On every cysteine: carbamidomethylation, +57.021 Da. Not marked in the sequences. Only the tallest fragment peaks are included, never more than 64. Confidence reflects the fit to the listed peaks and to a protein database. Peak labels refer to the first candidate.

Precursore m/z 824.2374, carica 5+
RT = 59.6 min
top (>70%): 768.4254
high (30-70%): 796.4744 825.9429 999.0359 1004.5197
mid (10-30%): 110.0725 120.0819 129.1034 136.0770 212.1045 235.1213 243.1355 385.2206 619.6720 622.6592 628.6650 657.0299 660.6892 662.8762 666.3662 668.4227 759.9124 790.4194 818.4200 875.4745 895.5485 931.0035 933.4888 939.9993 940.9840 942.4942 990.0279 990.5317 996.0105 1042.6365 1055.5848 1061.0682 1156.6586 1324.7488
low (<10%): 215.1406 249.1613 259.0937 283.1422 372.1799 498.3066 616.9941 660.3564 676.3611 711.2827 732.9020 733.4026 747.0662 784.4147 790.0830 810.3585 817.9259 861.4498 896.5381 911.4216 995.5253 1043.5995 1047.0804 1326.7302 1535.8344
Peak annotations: 385.2206 = y3 +HTK, 498.3066 = y4 +I, 668.4227 = y6 +GI, 796.4744 = y8 +GA, 895.5485 = y9 +V, 1156.6586 = y11 +NF, 1324.7488 = y13 +PA, 662.8762 = y13^2+, 1535.8344 = y15 +PN, 768.4254 = y15^2+, 825.9429 = y16^2+ +D, 875.4745 = y17^2+ +V, 939.9993 = y18^2+ +E, 1004.5197 = y19^2+ +E, 1061.0682 = y20^2+ +L, 235.1213 = b2 +HP, 711.2827 = b6, 810.3585 = b7 +V, 676.3611 = b12^2+, 732.9020 = b13^2+ +I, 942.4942 = b18^2+, 628.6650 = b18^3+, 999.0359 = b19^2+ +L, 666.3662 = b19^3+, 1055.5848 = b20^2+ +L, 747.0662 = b21^3+ +E, 790.0830 = b22^3+ +E, 861.4498 = b24^3+ +VD, 129.1034 = y1-H2O, 759.9124 = y15-NH3^2+, 931.0035 = y18-H2O^2+, 995.5253 = y19-H2O^2+, 996.0105 = y19-NH3^2+, 933.4888 = b18-H2O^2+, 990.0279 = b19-H2O^2+, 990.5317 = b19-NH3^2+, 1047.0804 = b20-NH3^2+, 212.1045 = int(PN), 215.1406 = int(LE-CO), 243.1355 = int(LE), 259.0937 = int(EE), 283.1422 = int(NPA), 372.1799 = int(LEE), 110.0725 = H immonium, 120.0819 = F immonium, 733.4026 = b13^2+ isotope, 790.4194 = b22^3+ isotope
Shortlist:
1. HPMDTEVTKAKIIGFGSALLEEVDPNPANFVGAGIIHTK - 90%
Modified residues: none | Formula: C185H294N48O56S | Theoretical neutral mass: 4116.1354 Da | Precursor mass error: +3.7 ppm | Explained intensity: 84% | Backbone bonds with an ion: 19 of 38 | Protein: AP-2 complex subunit alpha-2 (AP2A2, O94973) | Organism: Homo sapiens | Measured neutral mass: 4116.151 Da

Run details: Derived from Homo sapiens. The protease used was trypsin. For these spectra the fragmentation method was HCD.